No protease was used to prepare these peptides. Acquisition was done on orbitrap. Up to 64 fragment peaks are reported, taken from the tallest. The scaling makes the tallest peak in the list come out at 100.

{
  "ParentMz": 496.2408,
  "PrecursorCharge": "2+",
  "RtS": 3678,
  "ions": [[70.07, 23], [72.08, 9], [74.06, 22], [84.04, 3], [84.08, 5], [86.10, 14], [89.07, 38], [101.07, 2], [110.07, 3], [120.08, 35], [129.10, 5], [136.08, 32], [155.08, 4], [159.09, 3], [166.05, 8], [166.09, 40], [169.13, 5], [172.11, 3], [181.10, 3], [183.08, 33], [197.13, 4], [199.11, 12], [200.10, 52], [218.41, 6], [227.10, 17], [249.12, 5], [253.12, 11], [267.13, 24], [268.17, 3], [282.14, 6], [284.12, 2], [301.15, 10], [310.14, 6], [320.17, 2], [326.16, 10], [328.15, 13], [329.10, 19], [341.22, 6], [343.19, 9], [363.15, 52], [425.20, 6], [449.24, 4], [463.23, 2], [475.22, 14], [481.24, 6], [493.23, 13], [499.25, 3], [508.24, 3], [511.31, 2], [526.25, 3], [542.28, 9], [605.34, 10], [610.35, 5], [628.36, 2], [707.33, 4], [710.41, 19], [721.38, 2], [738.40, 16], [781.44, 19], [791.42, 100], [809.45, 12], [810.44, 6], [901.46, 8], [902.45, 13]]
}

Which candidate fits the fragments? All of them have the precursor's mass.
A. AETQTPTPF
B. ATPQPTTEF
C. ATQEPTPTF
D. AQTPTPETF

Final answer: D, AQTPTPETF. Tally of matched b and y ions: 1 for A, 1 for B, 3 for C and 6 for D.

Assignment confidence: very high, 99%
Interpreted peaks:
- 70.07: immonium P
- 74.06: immonium T
- 84.04: immonium E-18
- 101.07: immonium Q
- 120.08: immonium F
- 166.09: y(1)
- 172.11: a(2)
- 183.08: b(2)-17
- 200.10: b(2)
- 249.12: y(2)-18
- 267.13: y(2)
- 284.12: b(3)-17
- 301.15: b(3)
- 310.14: TPE-18 internal
- 328.15: TPE internal
- 425.20: PTPE internal
- 475.22: y(4)-18
- 481.24: b(5)-18
- 493.23: y(4)
- 499.25: b(5)
- 526.25: PTPET internal
- 707.33: b(7)-18